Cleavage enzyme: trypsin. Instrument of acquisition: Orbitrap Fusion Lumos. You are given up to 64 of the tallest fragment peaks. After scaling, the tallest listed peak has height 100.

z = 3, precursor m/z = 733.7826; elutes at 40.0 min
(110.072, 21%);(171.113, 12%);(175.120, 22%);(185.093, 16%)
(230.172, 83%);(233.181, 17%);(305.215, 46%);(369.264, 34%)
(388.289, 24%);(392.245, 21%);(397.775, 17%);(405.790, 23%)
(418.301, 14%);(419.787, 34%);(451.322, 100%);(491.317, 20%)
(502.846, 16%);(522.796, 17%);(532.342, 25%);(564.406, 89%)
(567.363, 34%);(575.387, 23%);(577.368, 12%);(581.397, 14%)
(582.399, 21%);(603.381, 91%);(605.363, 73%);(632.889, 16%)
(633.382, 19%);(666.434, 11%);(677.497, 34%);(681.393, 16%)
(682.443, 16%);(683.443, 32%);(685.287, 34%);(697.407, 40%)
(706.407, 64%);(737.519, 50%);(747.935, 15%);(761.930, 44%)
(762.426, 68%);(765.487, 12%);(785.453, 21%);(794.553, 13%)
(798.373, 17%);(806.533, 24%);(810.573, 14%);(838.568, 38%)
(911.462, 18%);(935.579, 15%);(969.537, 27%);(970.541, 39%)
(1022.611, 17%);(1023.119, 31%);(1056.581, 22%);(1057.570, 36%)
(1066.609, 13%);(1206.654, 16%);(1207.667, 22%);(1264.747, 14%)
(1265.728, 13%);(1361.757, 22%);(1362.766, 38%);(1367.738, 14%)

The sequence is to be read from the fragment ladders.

Precursor record: m/z 733.7826 | charge 3+ | neutral mass 2198.326 Da.

y series from the C-terminal end, starting value H2O + H+ (19.018):
y1 451.322: +432.304 = K(+304.21)
y2 564.406: +113.084 = L/I
y3 677.497: +113.091 = L/I
y4 806.533: +129.036 = E
y5 935.579: +129.046 = E
y6 1066.609: +131.030 = M
y? 1361.757: +295.148 = a stretch of undetermined residues
Beyond the last y ion, up to the whole peptide (MH+): 837.58 = maybe K(+304.21) + T, after taking off the terminal +304.21; order not shown

The b series goes from the N-terminus, and its starting value is a proton (1.007):
b1 737.519: +736.512 = K(+304.21) with the terminal +304.21
b2 838.568: +101.049 = T

Reading, N- to C-terminus: [+304.2071]-K[+304.2071]T(295.148 Da)MEELLK[+304.2071] (unresolved stretches are given as masses). L stands for leucine or isoleucine, which have the same mass.

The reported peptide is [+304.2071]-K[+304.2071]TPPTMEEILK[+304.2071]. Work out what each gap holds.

295.148: PPT, 295.153 by calculation
Total: 2198.317 Da calculated, 2198.326 Da from the precursor.

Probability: 0.99
Marked peaks: 305.22 (tag ion), 369.26 (b1++), 419.79 (b2++), 451.32 (y1), 564.41 (y2), 567.36 (b5++), 632.89 (b6++), 677.50 (y3), 681.39 (y9++), 685.29 (internal PPTMEE), 697.41 (b7++), 737.52 (b1), 761.93 (b8++), 762.43 (b8++ M+1), 806.53 (y4), 810.57 (a2), 838.57 (b2), 935.58 (y5), 1066.61 (y6), 1361.76 (y9)